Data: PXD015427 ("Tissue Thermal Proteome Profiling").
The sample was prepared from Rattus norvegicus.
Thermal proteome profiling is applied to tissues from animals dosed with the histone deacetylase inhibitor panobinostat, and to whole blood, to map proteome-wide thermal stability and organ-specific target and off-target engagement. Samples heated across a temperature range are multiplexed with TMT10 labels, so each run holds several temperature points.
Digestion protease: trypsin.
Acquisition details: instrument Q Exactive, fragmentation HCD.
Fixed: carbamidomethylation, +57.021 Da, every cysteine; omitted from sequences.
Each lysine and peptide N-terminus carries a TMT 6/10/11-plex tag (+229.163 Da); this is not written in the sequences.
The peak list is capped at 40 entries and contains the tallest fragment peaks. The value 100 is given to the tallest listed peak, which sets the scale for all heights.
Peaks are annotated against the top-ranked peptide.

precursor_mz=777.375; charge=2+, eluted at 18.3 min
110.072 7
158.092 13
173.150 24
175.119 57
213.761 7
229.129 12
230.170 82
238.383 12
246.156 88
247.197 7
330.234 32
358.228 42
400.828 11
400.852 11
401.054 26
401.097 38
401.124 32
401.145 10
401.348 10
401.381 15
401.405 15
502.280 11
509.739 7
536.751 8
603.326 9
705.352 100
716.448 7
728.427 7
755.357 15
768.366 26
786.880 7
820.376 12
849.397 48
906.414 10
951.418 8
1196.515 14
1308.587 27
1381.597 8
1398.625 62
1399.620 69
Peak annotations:
175.119 y1 +R
246.156 y2 +A
705.352 y7
820.376 y8 +D
951.418 y9 +M
1196.515 y12 +GST
358.228 b1 +Q
502.280 b3 +GS
603.326 b4 +T
849.397 b6 +MD
906.414 b7 +G
1308.587 b11
158.092 y1-NH3
229.129 y2-NH3
330.234 a1
768.366 precursor-H2O²⁺
230.170 cleaved tag
Likeliest peptide: QGSTMDGTTAEAR 99%
PTMs: only the fixed ones
Formula: C58[13C]4H105N18[15N]O25S
Calculated monoisotopic mass: 1552.7354 Da
Cleavages seen: 8 of 12
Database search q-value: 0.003
Protein match: 3-phosphoinositide-dependent protein kinase 1 (Pdpk1, O55173)
Position in protein: 48-60
Observed mass: 1552.735 Da